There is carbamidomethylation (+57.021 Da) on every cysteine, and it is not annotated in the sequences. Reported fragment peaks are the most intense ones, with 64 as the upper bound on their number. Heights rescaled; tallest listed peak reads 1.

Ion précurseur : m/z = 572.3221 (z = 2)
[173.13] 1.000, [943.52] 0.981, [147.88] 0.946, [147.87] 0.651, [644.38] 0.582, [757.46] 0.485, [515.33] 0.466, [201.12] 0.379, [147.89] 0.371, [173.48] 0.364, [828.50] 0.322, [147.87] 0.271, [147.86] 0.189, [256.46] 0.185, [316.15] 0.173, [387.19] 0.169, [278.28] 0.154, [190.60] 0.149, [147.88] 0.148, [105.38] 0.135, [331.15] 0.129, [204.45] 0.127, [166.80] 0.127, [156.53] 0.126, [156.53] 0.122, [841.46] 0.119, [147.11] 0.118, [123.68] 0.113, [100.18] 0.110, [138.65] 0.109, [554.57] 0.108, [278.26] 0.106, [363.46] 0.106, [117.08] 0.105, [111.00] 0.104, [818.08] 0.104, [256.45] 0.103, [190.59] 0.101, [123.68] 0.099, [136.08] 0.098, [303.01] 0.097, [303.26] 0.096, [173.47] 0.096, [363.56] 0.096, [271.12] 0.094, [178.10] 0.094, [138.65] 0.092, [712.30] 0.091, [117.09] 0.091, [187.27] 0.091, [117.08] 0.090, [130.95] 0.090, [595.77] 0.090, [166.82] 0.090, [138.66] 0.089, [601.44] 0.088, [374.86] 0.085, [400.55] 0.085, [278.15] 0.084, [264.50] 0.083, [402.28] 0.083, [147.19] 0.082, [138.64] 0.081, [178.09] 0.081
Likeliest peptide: SIDALEGLLGR
Probability correct: 99%
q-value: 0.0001; Neutral mass: 1142.630 Da; Order taken from the database: S1-I2, G7-R11
Fragment assignments: 173.13 [a2] | 201.12 [b2] | 316.15 [b3] | 387.19 [b4] | 515.33 [y5] | 644.38 [y6] | 757.46 [y7] | 828.50 [y8] | 943.52 [y9]

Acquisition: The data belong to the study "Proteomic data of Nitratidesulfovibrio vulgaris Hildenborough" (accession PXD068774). Material from Nitratidesulfovibrio vulgaris str. Hildenborough was analysed. Conditions of this sample: strain: Hildenborough DSM 644; material: whole cell pellet; treatment: no sulfamethoxazole; dose: 0 µM; medium: hydrogen, acetate, sulfate; time: day 31, late stationary phase; extract: tryptic digest of crude extract. The protease here was trypsin. Fragmentation: HCD; instrument: Orbitrap Fusion.